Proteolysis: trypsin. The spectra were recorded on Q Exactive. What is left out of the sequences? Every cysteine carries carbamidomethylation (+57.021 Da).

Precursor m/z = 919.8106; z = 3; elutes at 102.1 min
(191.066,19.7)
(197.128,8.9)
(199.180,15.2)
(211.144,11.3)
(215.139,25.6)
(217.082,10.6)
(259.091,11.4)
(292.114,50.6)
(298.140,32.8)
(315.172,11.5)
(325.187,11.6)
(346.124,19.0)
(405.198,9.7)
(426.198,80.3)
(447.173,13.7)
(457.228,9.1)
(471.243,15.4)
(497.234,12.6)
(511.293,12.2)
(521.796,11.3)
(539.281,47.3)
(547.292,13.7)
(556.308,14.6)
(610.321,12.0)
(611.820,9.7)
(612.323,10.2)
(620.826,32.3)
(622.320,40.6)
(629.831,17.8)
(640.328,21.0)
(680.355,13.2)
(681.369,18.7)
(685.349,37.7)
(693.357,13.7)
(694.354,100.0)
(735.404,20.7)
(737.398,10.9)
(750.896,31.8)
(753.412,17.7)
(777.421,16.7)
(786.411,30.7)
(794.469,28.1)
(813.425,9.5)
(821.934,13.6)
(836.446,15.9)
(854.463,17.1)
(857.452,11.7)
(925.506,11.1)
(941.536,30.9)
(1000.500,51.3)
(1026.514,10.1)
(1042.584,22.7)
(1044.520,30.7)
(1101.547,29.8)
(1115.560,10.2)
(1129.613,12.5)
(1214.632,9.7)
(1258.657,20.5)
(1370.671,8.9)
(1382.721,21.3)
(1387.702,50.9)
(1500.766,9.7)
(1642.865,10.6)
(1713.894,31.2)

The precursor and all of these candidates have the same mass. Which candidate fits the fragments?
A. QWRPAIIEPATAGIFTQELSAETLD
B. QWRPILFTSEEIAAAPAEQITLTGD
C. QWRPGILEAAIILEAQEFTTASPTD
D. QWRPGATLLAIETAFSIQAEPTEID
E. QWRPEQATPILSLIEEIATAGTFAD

Option B: QWRPILFTSEEIAAAPAEQITLTGD. Count the b and y ions that match: 1 for A, 21 for B, 1 for C, 1 for D and 1 for E.

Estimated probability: 99%
Peak identities:
- 191.066: y2
- 197.128: int IT-H2O
- 211.144: int PI
- 215.139: int IT
- 217.082: int SE
- 259.091: int EE
- 292.114: y3
- 298.140: int PAE
- 346.124: int SEE
- 405.198: y4
- 426.198: int PAEQ
- 447.173: int TSEE
- 471.243: b3
- 521.796: b8 2+
- 539.281: int PAEQI
- 556.308: b9-H2O 2+
- 620.826: b10-H2O 2+
- 629.831: b10 2+
- 640.328: int PAEQIT
- 685.349: b11-H2O 2+
- 694.354: b11 2+
- 750.896: b12 2+
- 786.411: b13 2+
- 794.469: b6
- 813.425: b14-NH3 2+
- 821.934: b14 2+
- 857.452: b15 2+
- 941.536: b7
- 1026.514: y10-H2O
- 1042.584: b8
- 1044.520: y10
- 1115.560: y11
- 1129.613: b9
- 1258.657: b10
- 1370.671: b11-NH3
- 1387.702: b11
- 1642.865: b14
- 1713.894: b15
Further peaks fit a co-eluting peptide: LLDDPALTPQLDWWR (2+, m/z 919.98): b4 457.228, y7 1000.500, y8 1101.547, y9 1214.632, y11 1382.721